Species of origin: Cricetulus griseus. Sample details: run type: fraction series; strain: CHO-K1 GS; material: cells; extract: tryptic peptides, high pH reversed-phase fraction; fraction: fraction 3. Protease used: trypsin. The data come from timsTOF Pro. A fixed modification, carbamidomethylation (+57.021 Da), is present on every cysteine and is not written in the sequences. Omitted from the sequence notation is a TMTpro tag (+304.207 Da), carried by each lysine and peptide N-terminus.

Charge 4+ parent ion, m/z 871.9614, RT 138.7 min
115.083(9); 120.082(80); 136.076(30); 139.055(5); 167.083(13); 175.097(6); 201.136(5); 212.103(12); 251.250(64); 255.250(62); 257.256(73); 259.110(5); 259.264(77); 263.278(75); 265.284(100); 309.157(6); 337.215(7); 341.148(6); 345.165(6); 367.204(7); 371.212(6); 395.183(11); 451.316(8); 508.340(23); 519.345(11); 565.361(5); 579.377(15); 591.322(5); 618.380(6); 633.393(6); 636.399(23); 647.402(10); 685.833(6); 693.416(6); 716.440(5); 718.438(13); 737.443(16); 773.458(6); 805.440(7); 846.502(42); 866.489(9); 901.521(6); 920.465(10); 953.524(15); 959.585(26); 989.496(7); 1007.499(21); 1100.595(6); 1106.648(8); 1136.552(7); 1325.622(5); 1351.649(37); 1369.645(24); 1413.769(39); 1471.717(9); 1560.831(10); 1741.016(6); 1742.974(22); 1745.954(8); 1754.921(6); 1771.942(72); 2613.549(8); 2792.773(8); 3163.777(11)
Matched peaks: 120.082 imm(F); 136.076 imm(Y); 451.316 y1; 508.340 y2; 519.345 b2; 579.377 y3; 591.322 y14^3; 647.402 b3; 716.440 y4; 718.438 b4; 773.458 y5; 846.502 b5; 901.521 y6; 959.585 b6; 989.496 y24^3; 1106.648 b7; 1413.769 y11; 1560.831 y12; 1754.921 y14-NH3; 1771.942 y14
Peptide call: LTQAQIFEYSDIPNFPQSTVQGHAGK (0.99)
Modified residues: only the fixed ones
Calculated mass: 3483.8284 Da
Error: -3.4 ppm
Share of listed intensity explained: 33%
Cleavages seen: 15 of 25